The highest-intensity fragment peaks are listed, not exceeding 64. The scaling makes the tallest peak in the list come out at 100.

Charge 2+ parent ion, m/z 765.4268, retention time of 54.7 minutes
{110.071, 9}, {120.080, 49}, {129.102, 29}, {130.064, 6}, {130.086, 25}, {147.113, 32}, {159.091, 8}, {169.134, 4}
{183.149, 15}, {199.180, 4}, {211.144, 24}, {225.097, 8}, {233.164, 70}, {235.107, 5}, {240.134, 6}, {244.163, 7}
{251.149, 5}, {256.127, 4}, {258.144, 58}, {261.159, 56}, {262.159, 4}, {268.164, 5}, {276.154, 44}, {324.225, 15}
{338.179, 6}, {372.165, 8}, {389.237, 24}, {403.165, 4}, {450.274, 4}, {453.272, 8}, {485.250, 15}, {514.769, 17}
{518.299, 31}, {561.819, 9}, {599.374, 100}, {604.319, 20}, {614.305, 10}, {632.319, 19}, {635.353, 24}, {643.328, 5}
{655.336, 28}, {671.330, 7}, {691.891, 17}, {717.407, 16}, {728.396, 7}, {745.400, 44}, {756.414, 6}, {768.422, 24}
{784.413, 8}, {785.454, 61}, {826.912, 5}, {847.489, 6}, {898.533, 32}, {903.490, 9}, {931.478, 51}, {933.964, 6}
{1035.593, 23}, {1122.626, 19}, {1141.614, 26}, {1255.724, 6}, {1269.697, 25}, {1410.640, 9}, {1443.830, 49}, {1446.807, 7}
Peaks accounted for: 599.374 is y5; 233.164 is a2; 785.454 is y6; 258.144 is y2-H2O; 261.159 is b2; 931.478 is b7; 120.080 is imm F; 276.154 is y2; 745.400 is b6; 147.113 is y1; 898.533 is y7; 518.299 is y8^2; 129.102 is y1-H2O; 1141.614 is b9; 130.086 is y1-NH3; 1269.697 is y10; 635.353 is y10^2; 211.144 is PL internal; 389.237 is y3; 768.422 is y6-NH3; 1035.593 is y8; 604.319 is a5; 1122.626 is y9; 632.319 is b5; 691.891 is y11^2; 514.769 is b8^2; 717.407 is a6; 324.225 is PLI internal; 183.149 is PL-CO internal; 485.250 is LFSH internal; 614.305 is b5-H2O; 110.071 is imm H; 561.819 is y9^2; 903.490 is a7; 159.091 is imm W; 225.097 is SH internal; 453.272 is PLIE internal; 372.165 is FSH internal; 756.414 is precursor-H2O^2; 338.179 is SHL internal; 251.149 is HL internal; 235.107 is FS internal
Match: FLFSHLWPLIEK 99%
Mods: none | Calculated monoisotopic mass: 1528.8442 Da | Intensity explained: 85% | From protein: Isoamyl acetate-hydrolyzing esterase 1 homolog (IAH1, Q2TAA2) | Taxon: Homo sapiens

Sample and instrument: Source organism: Homo sapiens. The spectra were recorded with HCD fragmentation.